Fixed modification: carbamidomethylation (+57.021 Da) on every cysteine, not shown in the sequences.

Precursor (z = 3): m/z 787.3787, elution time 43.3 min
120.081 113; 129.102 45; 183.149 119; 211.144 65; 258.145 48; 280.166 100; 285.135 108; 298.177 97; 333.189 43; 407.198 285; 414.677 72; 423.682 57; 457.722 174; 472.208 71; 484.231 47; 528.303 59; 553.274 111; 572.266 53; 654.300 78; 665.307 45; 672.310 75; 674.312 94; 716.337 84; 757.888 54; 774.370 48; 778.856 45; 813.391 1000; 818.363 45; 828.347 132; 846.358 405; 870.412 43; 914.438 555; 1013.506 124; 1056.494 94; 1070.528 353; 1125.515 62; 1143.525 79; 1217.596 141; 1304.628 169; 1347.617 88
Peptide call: [+43.0058]-FHAGASTMPLSFGVTPYGYASR 99%
Mods: carbamylation on the N-terminus; Molecular formula: C107H154N28O31S; Monoisotopic mass: 2359.1056 Da; Precursor error: +3.7 ppm; Matched intensity: 91%; Protein: Myomesin-1 (MYOM1, P52179); Position in protein: 381-402; Species: Homo sapiens
Peak assignments: y_3 (333.189); y_5 (553.274); y_6 (716.337); y_7 (813.391); y_7²⁺ (407.198); y_8 (914.438); y_8²⁺ (457.722); y_9 (1013.506); y_10 (1070.528); y_11 (1217.596); y_12 (1304.628); y_14²⁺ (757.888); b_8 (846.358); b_8²⁺ (423.682); b_9²⁺ (472.208); b_10 (1056.494); b_11 (1143.525); b_11²⁺ (572.266); b_13 (1347.617); b_13²⁺ (674.312); b_15²⁺ (774.370); b_8-H2O (828.347); b_8-H2O²⁺ (414.677); b_11-H2O (1125.515); b_13-H2O²⁺ (665.307); a_8 (818.363); int(PL-CO) (183.149); int(PL) (211.144); int(GVT) (258.145); int(PLS-H2O) (280.166); int(PLS) (298.177); Imm-F (120.081)

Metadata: Sample from Homo sapiens. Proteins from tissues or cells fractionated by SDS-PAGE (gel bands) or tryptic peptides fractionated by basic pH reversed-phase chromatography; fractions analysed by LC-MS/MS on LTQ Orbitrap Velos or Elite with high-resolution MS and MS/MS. Conditions of this sample: clinical group: histologically normal; time: adult; material: heart; extract: SDS-PAGE gel protein fractionation; method: gel fractionation, LTQ Orbitrap Velos; fraction: 02. Cleavage enzyme: trypsin. Peptide fragmentation: HCD.